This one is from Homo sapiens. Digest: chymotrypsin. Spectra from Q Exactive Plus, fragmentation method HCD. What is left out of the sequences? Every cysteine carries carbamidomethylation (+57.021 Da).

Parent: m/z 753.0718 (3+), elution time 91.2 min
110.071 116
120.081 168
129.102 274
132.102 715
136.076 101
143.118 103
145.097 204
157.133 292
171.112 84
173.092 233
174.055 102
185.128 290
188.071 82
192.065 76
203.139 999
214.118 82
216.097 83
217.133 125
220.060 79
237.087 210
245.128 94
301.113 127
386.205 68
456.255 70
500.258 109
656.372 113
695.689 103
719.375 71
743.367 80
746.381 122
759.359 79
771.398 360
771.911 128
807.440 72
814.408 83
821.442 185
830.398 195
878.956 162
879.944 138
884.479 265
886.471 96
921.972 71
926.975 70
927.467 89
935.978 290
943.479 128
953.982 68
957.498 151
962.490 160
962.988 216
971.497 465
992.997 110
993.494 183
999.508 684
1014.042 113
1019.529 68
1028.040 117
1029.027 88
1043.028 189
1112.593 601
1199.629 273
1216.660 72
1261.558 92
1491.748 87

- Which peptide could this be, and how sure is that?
  AVERSLDLDISKTNVN[+0.9840]GGAIAL
P(correct): 0.99

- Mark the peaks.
  y1+ at 132.102 | a2+ at 143.118 | b2+ at 171.112 | y2-H2O+ at 185.128 | y2+ at 203.139 | int NV at 214.118 | int TN at 216.097 | int N[+0.9840]GGA at 301.113 | b7++ at 386.205 | b4+ at 456.255 | b9++ at 500.258 | b6+ at 656.372 | b7+ at 771.398 | b14++ at 771.911 | b15++ at 821.442 | b16++ at 878.956 | b8+ at 884.479 | b18-H2O++ at 926.975 | b18-NH3++ at 927.467 | b18++ at 935.978 | b19-H2O++ at 962.490 | b19-NH3++ at 962.988 | b19++ at 971.497 | b9+ at 999.508 | b20-NH3++ at 1019.529 | b20++ at 1028.040 | b10+ at 1112.593 | b11+ at 1199.629

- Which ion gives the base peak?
  The signal at m/z 203.139 corresponds to y2+, namely the last 2 residues (AL), charge 1+.

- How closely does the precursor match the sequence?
  From the calculated m/z, 753.0727, an error of -1.1 ppm follows.

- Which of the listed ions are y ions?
  y1 and y2.

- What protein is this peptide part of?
  3-ketoacyl-CoA thiolase, mitochondrial (ACAA2, P42765), residues 329 to 350.